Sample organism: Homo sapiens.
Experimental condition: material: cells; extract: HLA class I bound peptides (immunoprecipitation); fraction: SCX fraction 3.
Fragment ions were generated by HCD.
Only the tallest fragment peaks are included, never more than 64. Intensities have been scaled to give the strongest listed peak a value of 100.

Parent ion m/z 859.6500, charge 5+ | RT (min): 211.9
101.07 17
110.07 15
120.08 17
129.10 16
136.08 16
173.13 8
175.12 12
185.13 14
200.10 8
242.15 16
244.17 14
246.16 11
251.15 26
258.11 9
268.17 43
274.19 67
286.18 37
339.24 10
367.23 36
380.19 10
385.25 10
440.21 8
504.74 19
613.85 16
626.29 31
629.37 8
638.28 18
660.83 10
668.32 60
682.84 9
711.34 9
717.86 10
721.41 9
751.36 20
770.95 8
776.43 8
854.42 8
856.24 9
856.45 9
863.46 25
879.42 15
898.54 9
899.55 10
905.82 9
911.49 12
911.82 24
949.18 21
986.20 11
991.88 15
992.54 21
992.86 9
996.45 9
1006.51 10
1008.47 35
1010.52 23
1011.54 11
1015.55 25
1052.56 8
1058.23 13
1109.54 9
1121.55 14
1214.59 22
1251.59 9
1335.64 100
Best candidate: LHEEEIQELQAQIQEQHVQIDVDVSKPDLTAALRDVR picked at isotope +1, probability 0.85
PTMs: none | Elemental formula: C184H302N54O64 | Source protein: Vimentin (VIM, P08670) | Location: 237-273 | Taxon: Homo sapiens | Measured neutral mass: 4293.214 Da (M+1 peak)
Fragment ions: [(274.19, "y2"), (268.17, "LTA-H2O internal"), (286.18, "LTA internal"), (1008.47, "b8"), (251.15, "b2"), (1015.55, "y27(3+)"), (949.18, "y25(3+)"), (751.36, "b6"), (504.74, "b8(2+)"), (638.28, "b5"), (101.07, "immonium Q"), (613.85, "y11(2+)"), (110.07, "immonium H"), (879.42, "b7"), (1121.55, "b9"), (1058.23, "y28(3+)"), (911.49, "y24(3+)"), (175.12, "y1"), (660.83, "b11(2+)"), (380.19, "b3"), (721.41, "y13(2+)"), (770.95, "y14(2+)"), (440.21, "b7(2+)")]